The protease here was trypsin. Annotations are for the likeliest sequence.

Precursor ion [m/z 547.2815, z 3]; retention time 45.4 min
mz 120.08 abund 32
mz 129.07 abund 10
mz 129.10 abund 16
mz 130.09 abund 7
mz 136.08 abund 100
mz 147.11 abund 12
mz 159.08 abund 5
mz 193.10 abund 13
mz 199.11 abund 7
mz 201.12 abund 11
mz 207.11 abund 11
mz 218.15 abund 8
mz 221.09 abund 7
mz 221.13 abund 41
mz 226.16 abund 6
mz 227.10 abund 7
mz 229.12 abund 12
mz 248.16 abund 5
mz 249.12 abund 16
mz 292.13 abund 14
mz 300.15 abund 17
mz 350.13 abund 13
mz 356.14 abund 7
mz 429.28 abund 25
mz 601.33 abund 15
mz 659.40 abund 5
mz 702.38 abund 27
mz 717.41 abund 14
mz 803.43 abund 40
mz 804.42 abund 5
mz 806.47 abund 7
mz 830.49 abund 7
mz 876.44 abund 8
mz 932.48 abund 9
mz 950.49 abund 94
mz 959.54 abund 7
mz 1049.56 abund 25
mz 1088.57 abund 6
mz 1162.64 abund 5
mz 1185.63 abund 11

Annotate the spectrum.
ion	m/z
y1	147.11
y4	429.28
y6	601.33
y7	702.38
y8	803.43
y9	950.49
y10	1049.56
y11	1162.64
b2	129.07
b3	292.13
y1-18	129.10
y1-17	130.09
y9-18	932.48
int. TG	159.08
int. GY-28	193.10
int. DL-28	201.12
int. GY	221.09
int. FT-28	221.13
int. PK	226.16
int. DL	229.12
int. FT	249.12
int. ADL	300.15
int. YAD	350.13
immonium F	120.08
immonium Y	136.08

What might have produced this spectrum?
AGYADLVFTTGDGPKK [secure, 99%]

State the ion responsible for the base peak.
For m/z 136.08, the assignment is immonium Y: the immonium ion of tyrosine.